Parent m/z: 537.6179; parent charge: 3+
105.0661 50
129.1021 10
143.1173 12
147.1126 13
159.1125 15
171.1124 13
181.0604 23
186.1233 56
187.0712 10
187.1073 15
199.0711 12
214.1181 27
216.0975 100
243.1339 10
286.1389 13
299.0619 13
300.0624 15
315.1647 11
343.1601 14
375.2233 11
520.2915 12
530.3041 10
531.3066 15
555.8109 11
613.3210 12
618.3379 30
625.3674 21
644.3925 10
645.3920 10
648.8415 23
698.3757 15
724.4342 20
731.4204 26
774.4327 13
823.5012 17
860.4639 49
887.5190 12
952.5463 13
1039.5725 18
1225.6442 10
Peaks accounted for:
m/z 129.1021: y1-H2O
m/z 143.1173: int VA-CO
m/z 147.1126: y1
m/z 171.1124: int VA
m/z 187.0712: int AD
m/z 199.0711: b2-NH3
m/z 216.0975: b2
m/z 286.1389: int VAD
m/z 315.1647: b3
m/z 375.2233: y3
m/z 520.2915: y9++
m/z 555.8109: y10++
m/z 613.3210: y11++
m/z 625.3674: y5
m/z 648.8415: y12++
m/z 698.3757: y13++
m/z 724.4342: y6
m/z 823.5012: y7
m/z 952.5463: y8
m/z 1039.5725: y9
m/z 1225.6442: y11
Interpretation: SQVADASEVVHIVEK
Chance of being right: 99%
Modifications: none | Elemental formula: C69H115N19O25 | Precursor mass error: +0.4 ppm | Matched intensity: 48% | Backbone bonds with an ion: 11 of 14 | Measured neutral mass: 1609.832 Da | Residues the ladder does not order: S1-Q2, H11-I12, V13-E14

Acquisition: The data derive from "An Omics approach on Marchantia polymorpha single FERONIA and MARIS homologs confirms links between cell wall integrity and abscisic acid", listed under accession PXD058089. This one is from Marchantia polymorpha. Recorded for this sample: run type: fraction series; material: thallus with rhizoids; pooled conditions: Tak-1, Tak-2, Mpfer-1, Mpmri-1; extract: strong cation exchange fractionation; fraction: SCX fraction 7. Protease for the digest: trypsin. Measured on Q Exactive Plus (HCD).